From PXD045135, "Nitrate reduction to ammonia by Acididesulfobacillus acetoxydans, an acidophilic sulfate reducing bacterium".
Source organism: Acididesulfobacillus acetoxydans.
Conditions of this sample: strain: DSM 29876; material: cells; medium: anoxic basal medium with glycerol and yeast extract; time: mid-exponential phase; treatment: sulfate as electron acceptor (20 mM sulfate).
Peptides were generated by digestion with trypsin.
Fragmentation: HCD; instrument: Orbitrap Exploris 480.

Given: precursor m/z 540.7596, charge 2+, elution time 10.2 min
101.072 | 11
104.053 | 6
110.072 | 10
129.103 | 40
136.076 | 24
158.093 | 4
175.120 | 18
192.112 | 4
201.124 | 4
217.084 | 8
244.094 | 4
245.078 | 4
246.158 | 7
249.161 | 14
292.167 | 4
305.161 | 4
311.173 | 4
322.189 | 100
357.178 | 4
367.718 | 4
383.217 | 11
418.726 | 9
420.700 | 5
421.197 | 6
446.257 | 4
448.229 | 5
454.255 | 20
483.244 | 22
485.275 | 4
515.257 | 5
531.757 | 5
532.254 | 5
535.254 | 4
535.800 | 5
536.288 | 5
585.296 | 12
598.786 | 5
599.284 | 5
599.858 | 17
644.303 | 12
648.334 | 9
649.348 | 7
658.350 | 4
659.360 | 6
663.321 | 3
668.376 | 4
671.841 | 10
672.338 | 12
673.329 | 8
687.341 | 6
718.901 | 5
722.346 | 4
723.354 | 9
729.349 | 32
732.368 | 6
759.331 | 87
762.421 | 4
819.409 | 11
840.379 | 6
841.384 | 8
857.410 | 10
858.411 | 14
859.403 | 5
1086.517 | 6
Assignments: 158.093 = y1-NH3; 175.120 = y1; 217.084 = a2; 245.078 = b2; 305.161 = y2-NH3; 322.189 = y2; 418.726 = y7++; 483.244 = y8++; 531.757 = parent-H2O++; 536.288 = y4; 644.303 = b6; 759.331 = b7; 819.409 = y7-NH3
Peptide call: DESGRVDFR
ID confidence: very high, 99%
Calculated monoisotopic mass: 1079.4996 Da | Precursor mass error: +4.7 ppm | Share of listed intensity explained: 40% | Cleavages seen: 6 of 8 | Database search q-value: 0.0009 | From protein: Asparagine--tRNA ligase (asnS, A0A8S0VW59) | Position in protein: 187-195 | Species: Acididesulfobacillus acetoxydans | Neutral mass: 1079.505 Da | Stretches of unproven order: S3-R5
Probable second peptide in the scan: LYKQDIQGSMAHAR [z=3] - 246.158 = y2; 383.217 = y3; 454.255 = y4; 585.296 = y5; 648.334 = b5; 729.349 = y7; 857.410 = y8